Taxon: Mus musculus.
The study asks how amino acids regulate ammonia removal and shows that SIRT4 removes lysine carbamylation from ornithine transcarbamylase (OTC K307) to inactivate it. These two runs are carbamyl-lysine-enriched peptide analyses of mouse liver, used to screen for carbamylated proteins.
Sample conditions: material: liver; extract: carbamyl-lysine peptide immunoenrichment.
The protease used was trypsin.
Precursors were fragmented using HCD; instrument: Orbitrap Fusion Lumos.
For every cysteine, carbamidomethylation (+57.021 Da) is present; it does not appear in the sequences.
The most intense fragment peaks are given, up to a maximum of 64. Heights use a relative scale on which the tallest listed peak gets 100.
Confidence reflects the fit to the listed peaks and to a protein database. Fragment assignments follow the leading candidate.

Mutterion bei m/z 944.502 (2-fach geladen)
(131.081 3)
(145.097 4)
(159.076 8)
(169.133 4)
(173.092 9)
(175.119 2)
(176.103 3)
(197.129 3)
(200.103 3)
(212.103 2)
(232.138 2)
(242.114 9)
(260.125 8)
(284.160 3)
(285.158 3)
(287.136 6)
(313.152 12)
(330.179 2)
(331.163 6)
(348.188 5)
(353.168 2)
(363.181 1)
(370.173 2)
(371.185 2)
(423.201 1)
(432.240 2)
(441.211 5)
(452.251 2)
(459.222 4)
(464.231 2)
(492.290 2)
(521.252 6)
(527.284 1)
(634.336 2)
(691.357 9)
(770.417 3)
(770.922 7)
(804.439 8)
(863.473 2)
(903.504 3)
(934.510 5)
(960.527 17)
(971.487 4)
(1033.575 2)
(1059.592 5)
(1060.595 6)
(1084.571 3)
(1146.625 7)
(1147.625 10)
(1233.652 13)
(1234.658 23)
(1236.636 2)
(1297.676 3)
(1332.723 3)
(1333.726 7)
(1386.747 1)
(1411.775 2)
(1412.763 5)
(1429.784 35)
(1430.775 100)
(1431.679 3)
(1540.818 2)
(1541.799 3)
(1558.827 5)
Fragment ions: 175.12 is y_1 +R | 232.14 is y_2 +G | 363.18 is y_3 +M | 464.23 is y_4 +T | 521.25 is y_5 +G | 634.34 is y_6 +L | 691.36 is y_7 +G | 804.44 is y_8 +L | 903.50 is y_9 +V | 960.53 is y_10 +G | 1059.59 is y_11 +V | 1146.63 is y_12 +S | 1233.65 is y_13 +S | 1332.72 is y_14 +V | 1429.78 is y_15 +P | 173.09 is b_2 +TA | 260.13 is b_3 +S | 331.16 is b_4 +A | 459.22 is b_5 +Q | 1084.57 is b_12 | 1411.78 is y_15-H2O | 1412.76 is y_15-NH3 | 1540.82 is y_16-NH3 | 770.42 is y_16-H2O^2 | 770.92 is y_16-NH3^2 | 242.11 is b_3-H2O | 313.15 is b_4-H2O | 441.21 is b_5-H2O | 1236.64 is b_14-H2O | 145.10 is a_2 | 131.08 is AS-CO internal | 159.08 is AS internal | 169.13 is PV-CO internal | 197.13 is PV internal | 200.10 is AQ internal | 284.16 is PVS internal | 287.14 is SAQ internal | 527.28 is PVSSVG internal | 1060.60 is y_11 M+1 | 1147.63 is y_12 M+1
Proposed peptides: {"TASAQPVSSVGVLGLGTMGR": "99%"}
Modified residues: none; Chemical formula: C79H138N24O27S; Backbone bonds with an ion: 18 of 19; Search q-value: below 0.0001; Stretches of unproven order: T1-A2